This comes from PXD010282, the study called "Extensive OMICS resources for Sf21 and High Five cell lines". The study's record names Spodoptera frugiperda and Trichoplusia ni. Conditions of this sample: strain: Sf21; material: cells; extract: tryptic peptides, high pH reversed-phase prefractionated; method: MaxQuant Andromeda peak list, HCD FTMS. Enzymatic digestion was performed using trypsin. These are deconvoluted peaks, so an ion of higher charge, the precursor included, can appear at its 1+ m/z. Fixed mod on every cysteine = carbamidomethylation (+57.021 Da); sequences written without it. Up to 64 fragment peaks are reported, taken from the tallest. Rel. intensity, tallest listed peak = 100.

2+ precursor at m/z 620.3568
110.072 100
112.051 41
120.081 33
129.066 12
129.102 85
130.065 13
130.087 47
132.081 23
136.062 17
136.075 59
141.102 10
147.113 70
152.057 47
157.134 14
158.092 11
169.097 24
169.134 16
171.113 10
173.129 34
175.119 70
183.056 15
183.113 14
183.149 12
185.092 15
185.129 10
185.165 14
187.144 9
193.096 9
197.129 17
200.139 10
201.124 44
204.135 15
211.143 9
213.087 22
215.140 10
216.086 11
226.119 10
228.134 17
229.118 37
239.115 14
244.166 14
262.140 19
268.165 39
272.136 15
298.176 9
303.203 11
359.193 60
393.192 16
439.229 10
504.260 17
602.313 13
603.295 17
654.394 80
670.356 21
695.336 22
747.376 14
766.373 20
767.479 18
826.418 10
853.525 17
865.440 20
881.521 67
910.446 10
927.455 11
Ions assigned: 147.113 y1, 262.140 y2, 359.193 y3, 654.394 b6, 767.479 b7, 881.521 b8, 129.102 y1-H2O, 130.087 y1-NH3, 853.525 a8
Proposed peptide: RIIGVDINPDK
Confidence: 0.99
Formula: C54H94N16O17; Backbone bonds with an ion: 5 of 10; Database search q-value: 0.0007